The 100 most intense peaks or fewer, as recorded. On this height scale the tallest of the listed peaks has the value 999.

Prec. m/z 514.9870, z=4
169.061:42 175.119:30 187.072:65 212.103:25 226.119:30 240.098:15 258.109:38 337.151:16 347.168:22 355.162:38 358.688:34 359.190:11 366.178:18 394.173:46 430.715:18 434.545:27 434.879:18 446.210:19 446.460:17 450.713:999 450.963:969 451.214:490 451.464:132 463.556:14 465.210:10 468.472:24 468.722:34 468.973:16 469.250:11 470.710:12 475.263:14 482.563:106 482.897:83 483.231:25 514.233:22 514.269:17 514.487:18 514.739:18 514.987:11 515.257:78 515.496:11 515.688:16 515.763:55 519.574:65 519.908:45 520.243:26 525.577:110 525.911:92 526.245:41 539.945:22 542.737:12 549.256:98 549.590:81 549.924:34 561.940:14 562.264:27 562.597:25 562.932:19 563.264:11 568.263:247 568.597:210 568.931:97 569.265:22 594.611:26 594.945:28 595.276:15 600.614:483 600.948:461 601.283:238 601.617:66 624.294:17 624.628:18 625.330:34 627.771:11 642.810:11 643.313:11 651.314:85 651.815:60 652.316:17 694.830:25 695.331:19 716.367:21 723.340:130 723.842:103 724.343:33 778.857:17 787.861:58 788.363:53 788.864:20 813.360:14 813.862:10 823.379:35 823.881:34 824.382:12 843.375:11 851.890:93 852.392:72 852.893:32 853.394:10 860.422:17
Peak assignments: y1 +R (175.12); y3 +GD (347.17); y4 +K (475.26); y7 +P[Oxidation]GA (716.37); y7++ (358.69); y9 +GS (860.42); y9++ (430.72); y13++ (651.31); y13+++ (434.55); y14++ +S (694.83); y14+++ (463.56); y15++ +G (723.34); y15+++ (482.56); y16++ +E (787.86); y16+++ (525.58); y17++ +A (823.38); y17+++ (549.26); y18++ +G (851.89); y18+++ (568.26); y19+++ +P (600.61); y19++++ (450.71); y20+++ +A (624.29); y20++++ (468.47); b2 +EG (187.07); b3 +A (258.11); b4 +P (355.16); b14++ (627.77); y16-H2O++ (778.86); y18-NH3++ (843.38); b2-H2O (169.06); b3-H2O (240.10); b4-H2O (337.15); b5-H2O (394.17); b6-H2O (465.21); precursor++++ (514.99); int GAP (226.12); y7++ isotope (359.19); y13+++ isotope (434.88); y19++++ isotope (450.96); y19++++ 2nd isotope (451.21); y19++++ 3rd isotope (451.46); y20++++ isotope (468.72); y20++++ 2nd isotope (468.97); y15+++ isotope (482.90); y15+++ 2nd isotope (483.23); y16+++ isotope (525.91); y16+++ 2nd isotope (526.25); y17+++ isotope (549.59); y17+++ 2nd isotope (549.92); y18+++ isotope (568.60); y18+++ 2nd isotope (568.93); y18+++ 3rd isotope (569.27); y19+++ isotope (600.95); y19+++ 2nd isotope (601.28); y19+++ 3rd isotope (601.62); y20+++ isotope (624.63); y13++ isotope (651.82); y13++ 2nd isotope (652.32); y14++ isotope (695.33); y15++ isotope (723.84); y15++ 2nd isotope (724.34); y16++ isotope (788.36); y16++ 2nd isotope (788.86); y17++ isotope (823.88); y17++ 2nd isotope (824.38); y18++ isotope (852.39); y18++ 2nd isotope (852.89); y18++ 3rd isotope (853.39)
Match: EGAPGAEGSP[Oxidation]GRDGSP[Oxidation]GAKGDR
Match probability: 70%
Alternative assignments: -
Neutral mass: 2055.919 Da

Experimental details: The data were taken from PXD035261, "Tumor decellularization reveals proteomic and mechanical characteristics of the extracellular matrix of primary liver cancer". The sample analysed here came from Homo sapiens. The peptides come from proteins digested with trypsin. MS/MS on Orbitrap Fusion Lumos, fragmentation by HCD.